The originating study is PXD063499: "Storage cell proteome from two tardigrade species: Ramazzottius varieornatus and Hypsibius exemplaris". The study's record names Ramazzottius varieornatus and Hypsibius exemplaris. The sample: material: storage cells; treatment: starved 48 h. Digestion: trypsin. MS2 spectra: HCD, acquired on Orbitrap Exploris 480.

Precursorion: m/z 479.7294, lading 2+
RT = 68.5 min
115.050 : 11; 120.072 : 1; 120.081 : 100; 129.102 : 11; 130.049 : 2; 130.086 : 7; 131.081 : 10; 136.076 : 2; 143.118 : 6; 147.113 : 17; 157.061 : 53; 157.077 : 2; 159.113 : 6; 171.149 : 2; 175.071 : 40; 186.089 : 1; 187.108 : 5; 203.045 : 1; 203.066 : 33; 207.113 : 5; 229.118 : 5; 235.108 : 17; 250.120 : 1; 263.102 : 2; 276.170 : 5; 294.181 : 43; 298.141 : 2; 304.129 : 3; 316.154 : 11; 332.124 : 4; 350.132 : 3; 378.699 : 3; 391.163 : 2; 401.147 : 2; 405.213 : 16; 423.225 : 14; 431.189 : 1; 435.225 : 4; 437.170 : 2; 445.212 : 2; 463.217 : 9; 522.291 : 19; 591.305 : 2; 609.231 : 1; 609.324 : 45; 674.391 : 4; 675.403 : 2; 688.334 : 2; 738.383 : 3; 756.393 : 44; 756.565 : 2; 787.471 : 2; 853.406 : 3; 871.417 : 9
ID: SDFSVEFK (confident)
PTMs: none | Monoisotopic mass: 957.4444 Da | Bond coverage: 7 of 7 | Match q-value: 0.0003 | Species: Ramazzottius varieornatus
Marked peaks:
120.081	imm. F
609.324	y5
756.393	y6
294.181	y2
175.071	a2
203.066	b2
522.291	y4
147.113	y1
235.108	int FS
405.213	y3-H2O
423.225	y3
129.102	y1-H2O
463.217	int FSVE
871.417	y7
130.086	y1-NH3
159.113	int SV-CO
207.113	int FS-CO
187.108	int SV
276.170	y2-H2O
229.118	int VE
332.124	b3-H2O
738.383	y6-H2O
350.132	b3
378.699	y6²⁺
853.406	y7-H2O
263.102	int DF
437.170	b4